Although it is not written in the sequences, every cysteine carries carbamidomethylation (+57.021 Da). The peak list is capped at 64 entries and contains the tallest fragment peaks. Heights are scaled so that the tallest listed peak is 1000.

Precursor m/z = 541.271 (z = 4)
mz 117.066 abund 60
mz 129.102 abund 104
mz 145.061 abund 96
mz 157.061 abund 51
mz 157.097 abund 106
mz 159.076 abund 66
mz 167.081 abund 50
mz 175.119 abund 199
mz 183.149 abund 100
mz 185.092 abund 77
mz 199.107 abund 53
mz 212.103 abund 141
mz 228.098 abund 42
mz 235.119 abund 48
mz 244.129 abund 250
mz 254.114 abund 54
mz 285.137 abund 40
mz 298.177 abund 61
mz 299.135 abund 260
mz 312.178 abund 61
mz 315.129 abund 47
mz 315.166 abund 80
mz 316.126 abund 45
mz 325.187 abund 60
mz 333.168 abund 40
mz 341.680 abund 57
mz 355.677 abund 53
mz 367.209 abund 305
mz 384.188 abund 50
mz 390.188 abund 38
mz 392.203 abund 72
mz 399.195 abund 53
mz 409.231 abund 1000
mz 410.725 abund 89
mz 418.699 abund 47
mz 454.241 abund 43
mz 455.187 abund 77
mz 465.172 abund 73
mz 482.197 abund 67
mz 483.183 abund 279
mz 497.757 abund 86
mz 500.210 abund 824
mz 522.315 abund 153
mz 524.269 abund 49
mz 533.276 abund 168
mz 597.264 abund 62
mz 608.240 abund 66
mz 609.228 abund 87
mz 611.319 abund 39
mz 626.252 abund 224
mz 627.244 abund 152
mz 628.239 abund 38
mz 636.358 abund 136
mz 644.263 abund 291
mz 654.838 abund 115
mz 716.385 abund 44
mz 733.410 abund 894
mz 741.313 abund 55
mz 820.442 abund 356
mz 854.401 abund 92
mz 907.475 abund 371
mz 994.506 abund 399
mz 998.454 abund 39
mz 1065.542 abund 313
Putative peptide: GSPSSGGNPLSGVASSSPNLPHR
Estimated probability: 99%
Other possibilities: none
Share of listed intensity explained: 84%
Bond coverage: 16 of 22
Source protein: Phosphatidylinositol polyphosphate 5-phosphatase type IV (INPP5E, Q9NRR6)
Position in protein: 152-174
Organism: Homo sapiens
Ions assigned: 117.066 = a2, 129.102 = int(GV-CO), 145.061 = b2, 157.097 = int(GV), 159.076 = int(AS), 167.081 = int(SP-H2O), 175.119 = y1, 185.092 = int(SP), 212.103 = int(NP), 235.119 = int(PH), 244.129 = int(SGV), 298.177 = int(PLS), 299.135 = int(SPN), 312.178 = y2, 315.166 = int(SGVA), 316.126 = int(SGGN), 325.187 = int(NPL), 367.209 = y6++, 392.203 = y3-NH3, 409.231 = y3, 410.725 = y7++, 454.241 = y8++, 455.187 = b6-H2O, 497.757 = y9++, 500.210 = int(PSSGGN), 522.315 = y4, 524.269 = y10-H2O++, 533.276 = y10++, 611.319 = y12++, 626.252 = b8-H2O, 636.358 = y5, 644.263 = b8, 654.838 = y13++, 716.385 = y6-NH3, 733.410 = y6, 741.313 = b9, 820.442 = y7, 854.401 = b10, 907.475 = y8, 994.506 = y9, 998.454 = b12, 1065.542 = y10

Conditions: Origin (species): Homo sapiens. Protease for the digest: trypsin. The experiment used HCD for fragmentation.